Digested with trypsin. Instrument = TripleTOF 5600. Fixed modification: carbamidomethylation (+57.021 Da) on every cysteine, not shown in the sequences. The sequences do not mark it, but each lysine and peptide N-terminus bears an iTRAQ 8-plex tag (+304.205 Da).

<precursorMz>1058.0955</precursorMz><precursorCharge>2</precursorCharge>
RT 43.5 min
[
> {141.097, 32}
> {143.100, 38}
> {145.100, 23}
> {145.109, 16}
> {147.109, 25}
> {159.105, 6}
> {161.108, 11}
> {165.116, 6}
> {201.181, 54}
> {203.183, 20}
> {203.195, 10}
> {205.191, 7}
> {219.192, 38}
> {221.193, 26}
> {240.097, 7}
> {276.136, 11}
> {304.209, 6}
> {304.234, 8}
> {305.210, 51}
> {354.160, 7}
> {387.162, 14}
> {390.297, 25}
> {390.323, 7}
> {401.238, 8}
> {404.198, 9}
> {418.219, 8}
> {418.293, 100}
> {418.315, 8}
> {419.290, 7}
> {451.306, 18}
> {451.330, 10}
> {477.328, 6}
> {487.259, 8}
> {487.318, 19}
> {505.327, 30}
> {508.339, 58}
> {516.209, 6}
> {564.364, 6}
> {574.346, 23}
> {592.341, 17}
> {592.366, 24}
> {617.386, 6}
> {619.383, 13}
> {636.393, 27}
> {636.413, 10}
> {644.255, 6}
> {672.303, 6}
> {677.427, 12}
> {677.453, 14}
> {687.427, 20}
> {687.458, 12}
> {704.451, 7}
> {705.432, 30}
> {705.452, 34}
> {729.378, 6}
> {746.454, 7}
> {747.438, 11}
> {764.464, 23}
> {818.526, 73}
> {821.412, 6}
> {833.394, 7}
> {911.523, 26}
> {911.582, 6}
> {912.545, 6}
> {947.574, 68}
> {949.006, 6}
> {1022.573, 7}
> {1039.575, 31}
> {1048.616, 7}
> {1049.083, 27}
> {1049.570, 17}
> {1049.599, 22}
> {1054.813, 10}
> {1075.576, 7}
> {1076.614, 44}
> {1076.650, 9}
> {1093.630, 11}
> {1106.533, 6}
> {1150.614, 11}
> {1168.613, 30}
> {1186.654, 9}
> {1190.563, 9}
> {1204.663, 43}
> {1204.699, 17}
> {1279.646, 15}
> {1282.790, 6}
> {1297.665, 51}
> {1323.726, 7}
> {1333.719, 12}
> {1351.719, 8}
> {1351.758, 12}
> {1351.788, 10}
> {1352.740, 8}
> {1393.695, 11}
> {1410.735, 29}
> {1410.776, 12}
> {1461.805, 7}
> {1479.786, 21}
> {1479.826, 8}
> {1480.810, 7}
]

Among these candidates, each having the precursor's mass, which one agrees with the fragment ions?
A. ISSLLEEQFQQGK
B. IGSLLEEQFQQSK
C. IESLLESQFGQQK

A

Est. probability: 99%
Explained peaks:
508.339,y2
636.393,y3
764.464,y4
911.523,y5
1039.575,y6
1168.613,y7
1297.665,y8
1410.735,y9
418.293,b1
505.327,b2
592.366,b3
705.452,b4
818.526,b5
947.574,b6
1076.614,b7
1204.663,b8
1351.758,b9
1479.786,b10
619.383,y3-NH3
747.438,y4-NH3
1022.573,y6-NH3
1150.614,y7-H2O
1279.646,y8-H2O
487.318,b2-H2O
574.346,b3-H2O
687.427,b4-H2O
1186.654,b8-H2O
1333.719,b9-H2O
1461.805,b10-H2O
390.297,a1
477.328,a2
564.364,a3
1048.616,a7
1049.083,parent-H2O++
1049.599,parent-NH3++
401.238,int. SSLL
305.210,intact tag